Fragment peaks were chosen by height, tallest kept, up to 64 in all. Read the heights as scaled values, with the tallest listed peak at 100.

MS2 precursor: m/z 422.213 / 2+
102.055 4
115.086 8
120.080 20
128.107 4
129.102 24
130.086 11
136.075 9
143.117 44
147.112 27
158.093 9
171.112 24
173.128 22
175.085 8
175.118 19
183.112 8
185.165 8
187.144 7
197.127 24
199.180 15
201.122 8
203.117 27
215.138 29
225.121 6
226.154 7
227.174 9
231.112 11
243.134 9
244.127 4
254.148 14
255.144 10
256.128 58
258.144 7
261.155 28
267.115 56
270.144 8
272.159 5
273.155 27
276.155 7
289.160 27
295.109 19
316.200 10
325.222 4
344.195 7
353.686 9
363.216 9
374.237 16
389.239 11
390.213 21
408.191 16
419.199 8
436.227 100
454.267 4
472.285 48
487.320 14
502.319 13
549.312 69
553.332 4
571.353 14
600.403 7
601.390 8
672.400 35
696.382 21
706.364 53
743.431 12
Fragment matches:
mz,ion
175.12,y1
289.16,y3
436.23,y4
549.31,y5
696.38,y6
295.11,b2
408.19,b3
158.09,y1-NH3
419.20,y4-NH3
231.11,b2-CH4SO
344.20,b3-CH4SO
267.12,a2
390.21,precursor-CH4SO++
120.08,F immonium
Top candidate: M(+15.99)FIFGGR, very strong, 99%
PTMs: oxidation on M1; Chemical formula: C39H58N10O9S; Matched intensity: 34%; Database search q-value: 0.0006; Organism: Dictyostelium discoideum; Observed mass: 842.411 Da

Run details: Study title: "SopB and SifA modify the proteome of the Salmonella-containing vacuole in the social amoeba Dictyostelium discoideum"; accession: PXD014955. Species in the dataset: Dictyostelium discoideum and Salmonella enterica subsp. enterica serovar Typhimurium str. 14028S. The sample: fraction: gel slice 4. The digesting enzyme was trypsin. Mass spectrometer Q Exactive, fragmentation HCD.